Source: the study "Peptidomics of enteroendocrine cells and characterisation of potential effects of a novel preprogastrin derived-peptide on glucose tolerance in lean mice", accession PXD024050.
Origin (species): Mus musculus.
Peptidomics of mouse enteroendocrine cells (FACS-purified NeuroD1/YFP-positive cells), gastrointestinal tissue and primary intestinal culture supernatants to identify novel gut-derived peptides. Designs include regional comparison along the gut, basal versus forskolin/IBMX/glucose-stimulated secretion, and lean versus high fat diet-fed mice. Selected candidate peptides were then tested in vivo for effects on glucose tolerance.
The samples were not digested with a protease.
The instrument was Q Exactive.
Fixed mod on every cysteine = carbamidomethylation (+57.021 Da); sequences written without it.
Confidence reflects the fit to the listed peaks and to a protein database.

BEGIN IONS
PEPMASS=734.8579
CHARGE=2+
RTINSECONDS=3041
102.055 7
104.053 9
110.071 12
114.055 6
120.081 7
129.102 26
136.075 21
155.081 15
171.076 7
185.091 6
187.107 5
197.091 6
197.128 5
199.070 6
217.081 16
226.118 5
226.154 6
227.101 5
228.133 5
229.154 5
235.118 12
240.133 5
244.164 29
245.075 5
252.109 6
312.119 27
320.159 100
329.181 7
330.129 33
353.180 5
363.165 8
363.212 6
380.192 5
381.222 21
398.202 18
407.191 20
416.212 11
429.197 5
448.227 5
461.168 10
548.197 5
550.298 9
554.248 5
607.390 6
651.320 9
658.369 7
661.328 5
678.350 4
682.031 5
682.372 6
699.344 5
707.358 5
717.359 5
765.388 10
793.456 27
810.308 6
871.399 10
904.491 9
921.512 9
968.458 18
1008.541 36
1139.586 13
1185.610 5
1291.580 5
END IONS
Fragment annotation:
* 244.164 = y2
* 381.222 = y3
* 607.390 = y5
* 793.456 = y7
* 921.512 = y8
* 1008.541 = y9
* 1139.586 = y10
* 114.055 = b1
* 330.129 = b3
* 461.168 = b4
* 548.197 = b5
* 129.102 = y1-H2O
* 226.154 = y2-H2O
* 363.212 = y3-H2O
* 904.491 = y8-NH3
* 197.091 = b2-H2O
* 312.119 = b3-H2O
* 187.107 = a2
* 102.055 = E immonium
* 104.053 = M immonium
* 110.071 = H immonium
Proposed sequence: [+42.0106]-ATDMSQGELIHPK
Assignment confidence: high, 99%
PTMs: acetylation on the N-terminus
Molecular formula: C62H101N17O22S
Precursor error: -1.0 ppm
Matched intensity: 41%
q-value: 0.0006
Protein: Heterochromatin protein 1-binding protein 3 (Hp1bp3, Q3TEA8)
Residues: 2-14
Taxon: Mus musculus
Observed mass: 1467.701 Da